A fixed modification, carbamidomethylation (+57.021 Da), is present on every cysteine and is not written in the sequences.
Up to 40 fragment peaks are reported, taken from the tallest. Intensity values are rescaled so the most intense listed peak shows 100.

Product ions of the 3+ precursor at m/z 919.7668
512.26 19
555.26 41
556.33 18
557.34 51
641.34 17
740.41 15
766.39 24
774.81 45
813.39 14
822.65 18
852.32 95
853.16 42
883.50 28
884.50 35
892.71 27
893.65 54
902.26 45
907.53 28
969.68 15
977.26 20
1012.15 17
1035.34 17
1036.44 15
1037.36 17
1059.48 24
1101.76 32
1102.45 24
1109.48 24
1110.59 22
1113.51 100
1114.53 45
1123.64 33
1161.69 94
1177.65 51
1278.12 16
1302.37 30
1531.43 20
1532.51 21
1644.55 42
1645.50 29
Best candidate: SQEPLPDDDEEFELPEFVEPFLK(+8.01)
Estimated confidence: strong, 90%
Alternative assignments: none in contention
Molecular formula: C120[13C]6H181N23[15N]2O44 | Monoisotopic mass: 2756.2836 Da | Precursor mass error: -1.8 ppm | Cleavages seen: 7 of 22 | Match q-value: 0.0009 | Protein's organism: Homo sapiens
Peak labels: 512.26 [y4], 641.34 [y5], 740.41 [y6], 1113.51 [y9], 557.34 [y9++], 1101.76 [y18++], 555.26 [b5], 1531.43 [b13], 766.39 [b13++], 1644.55 [b14], 822.65 [b14++], 1123.64 [b19++], 1302.37 [b22++], 1109.48 [b10-NH3], 556.33 [b5 isotope], 1114.53 [y9 isotope], 1532.51 [b13 isotope], 1645.50 [b14 isotope]

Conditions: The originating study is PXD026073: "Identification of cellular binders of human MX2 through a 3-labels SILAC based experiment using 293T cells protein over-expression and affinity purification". The sample was taken from Homo sapiens. Recorded for this sample: strain: 293T; material: cell lysate; extract: streptavidin affinity purification. Proteins were cut into peptides with trypsin. The instrument in this experiment was LTQ Orbitrap Velos. Low-resolution MS/MS; allow 0.5 m/z on fragment masses.